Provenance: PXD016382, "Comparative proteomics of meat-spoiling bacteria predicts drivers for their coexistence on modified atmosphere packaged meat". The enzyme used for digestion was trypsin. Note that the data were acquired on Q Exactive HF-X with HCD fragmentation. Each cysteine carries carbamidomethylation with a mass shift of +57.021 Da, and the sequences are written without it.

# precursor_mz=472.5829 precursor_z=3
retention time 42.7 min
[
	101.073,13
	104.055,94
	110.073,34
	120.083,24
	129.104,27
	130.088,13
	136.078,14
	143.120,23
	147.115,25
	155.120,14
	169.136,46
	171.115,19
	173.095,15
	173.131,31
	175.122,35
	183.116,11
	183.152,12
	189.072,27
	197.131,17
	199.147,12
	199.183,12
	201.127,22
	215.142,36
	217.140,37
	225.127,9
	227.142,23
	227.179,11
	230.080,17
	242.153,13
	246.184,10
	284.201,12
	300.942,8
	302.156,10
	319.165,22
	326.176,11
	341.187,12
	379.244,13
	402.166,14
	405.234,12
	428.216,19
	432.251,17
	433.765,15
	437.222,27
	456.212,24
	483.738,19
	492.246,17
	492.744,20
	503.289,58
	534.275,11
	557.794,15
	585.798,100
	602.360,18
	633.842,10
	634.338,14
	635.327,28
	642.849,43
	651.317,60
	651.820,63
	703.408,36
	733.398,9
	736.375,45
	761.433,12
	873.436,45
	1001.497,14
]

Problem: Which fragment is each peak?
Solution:
- 101.07: immonium Q
- 104.06: immonium M
- 110.07: immonium H
- 175.12: y1
- 189.07: b2
- 284.20: int GLL
- 302.16: b3
- 405.23: y3
- 428.22: y7-H2O²⁺
- 437.22: y7²⁺
- 492.25: y8-H2O²⁺
- 492.74: y8-NH3²⁺
- 534.28: y4
- 557.79: y9²⁺
- 633.84: y11-H2O²⁺
- 634.34: y11-NH3²⁺
- 635.33: y5
- 642.85: y11²⁺
- 736.38: y6
- 873.44: y7
- 1001.50: y8

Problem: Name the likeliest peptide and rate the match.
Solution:
  MGLLQHTTEVMR [near certain, 99%]